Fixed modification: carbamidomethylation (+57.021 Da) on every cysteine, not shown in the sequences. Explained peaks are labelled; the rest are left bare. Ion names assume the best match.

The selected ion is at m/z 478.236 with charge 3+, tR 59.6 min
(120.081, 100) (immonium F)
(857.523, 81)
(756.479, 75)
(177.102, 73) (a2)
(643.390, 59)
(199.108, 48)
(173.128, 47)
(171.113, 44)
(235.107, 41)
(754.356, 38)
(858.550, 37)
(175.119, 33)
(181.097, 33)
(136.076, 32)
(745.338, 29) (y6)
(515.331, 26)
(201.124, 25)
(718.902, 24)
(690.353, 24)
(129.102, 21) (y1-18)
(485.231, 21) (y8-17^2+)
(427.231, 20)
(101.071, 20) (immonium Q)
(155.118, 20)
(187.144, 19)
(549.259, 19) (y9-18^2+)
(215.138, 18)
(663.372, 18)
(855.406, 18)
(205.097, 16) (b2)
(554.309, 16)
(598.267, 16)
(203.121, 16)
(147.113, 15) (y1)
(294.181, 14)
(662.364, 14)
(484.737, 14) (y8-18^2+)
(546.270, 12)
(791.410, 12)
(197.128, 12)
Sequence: GFIEQLTAHCEK
How sure: 90%
Mods: only the fixed ones
Formula: C62H97N17O20S
Monoisotopic mass: 1431.6816 Da
Explained intensity: 27%
Bond coverage: 3 of 11
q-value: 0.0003
From protein: 2,3-bisphosphoglycerate-independent phosphoglycerate mutase (gpmI, A0A6N2X3N5)
Taxon: Bacteroides intestinalis
Precursor neutral mass: 1431.686 Da
Order not fixed by the main ion series: G1-F2, I3-L6, T7-E11

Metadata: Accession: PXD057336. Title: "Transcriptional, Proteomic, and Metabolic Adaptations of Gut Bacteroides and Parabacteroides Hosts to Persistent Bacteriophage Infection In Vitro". Proteolysis: trypsin. Mass spectrometer Orbitrap Exploris 480, fragmentation HCD.